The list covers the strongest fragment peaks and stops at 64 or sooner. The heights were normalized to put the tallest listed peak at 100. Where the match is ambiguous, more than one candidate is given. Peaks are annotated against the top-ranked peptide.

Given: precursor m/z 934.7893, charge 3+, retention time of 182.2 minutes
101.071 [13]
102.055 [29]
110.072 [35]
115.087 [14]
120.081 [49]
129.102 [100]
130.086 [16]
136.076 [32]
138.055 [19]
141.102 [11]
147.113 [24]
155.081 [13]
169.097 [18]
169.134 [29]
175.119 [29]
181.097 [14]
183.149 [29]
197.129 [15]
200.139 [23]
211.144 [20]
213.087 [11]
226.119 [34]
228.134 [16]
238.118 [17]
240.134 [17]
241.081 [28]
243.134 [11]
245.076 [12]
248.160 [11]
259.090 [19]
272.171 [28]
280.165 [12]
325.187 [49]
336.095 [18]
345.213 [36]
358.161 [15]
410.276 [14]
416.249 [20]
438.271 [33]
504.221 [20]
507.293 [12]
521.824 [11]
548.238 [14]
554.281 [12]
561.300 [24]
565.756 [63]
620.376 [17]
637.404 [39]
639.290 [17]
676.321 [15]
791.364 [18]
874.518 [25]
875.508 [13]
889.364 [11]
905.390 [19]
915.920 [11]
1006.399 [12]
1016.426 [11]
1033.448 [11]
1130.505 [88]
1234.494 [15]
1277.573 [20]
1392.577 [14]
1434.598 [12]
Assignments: 175.119 (y1); 561.300 (y4); 676.321 (y5); 791.364 (y6); 905.390 (y7); 1033.448 (y8); 1130.505 (y9); 565.756 (y9^2); 1277.573 (y10); 639.290 (y10^2); 1392.577 (y11); 915.920 (y15^2); 200.139 (b2); 410.276 (b4); 637.404 (b6); 1016.426 (y8-NH3); 280.165 (b3-NH3); 197.129 (b4-NH3^2); 507.293 (b5-NH3); 620.376 (b6-NH3); 874.518 (b9-H3PO4); 325.187 (internal PLN); 336.095 (internal PGT[+79.9663]); 358.161 (internal LED); 438.271 (internal PLNI); 554.281 (internal PVLED); 101.071 (immonium Q); 102.055 (immonium E); 120.081 (immonium F)
Proposed sequence: KAPLNIPGT[+79.9663]PVLEDFPQNDDEKER (confidence 90%)
Mods: phosphorylation on T9
Chemical formula: C119H189N32O44P
Calculated monoisotopic mass: 2801.3273 Da
Precursor error: +6.7 ppm
Explained intensity: 49%
Cleavages seen: 13 of 23
Residues whose order the peaks leave open: K1-A2, P3-L4, N5-I6, P7-T9, P10-E13, E21-E23

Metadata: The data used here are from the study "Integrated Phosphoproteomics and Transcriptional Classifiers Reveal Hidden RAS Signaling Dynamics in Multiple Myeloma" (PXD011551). Sample organism: Homo sapiens. Experimental condition: health: multiple myeloma; strain: AMO-1; extract: phosphopeptide enrichment (Fe3+-IMAC). Proteolysis: trypsin. Mass spectrometer: Q Exactive Plus. Fragmentation method: HCD.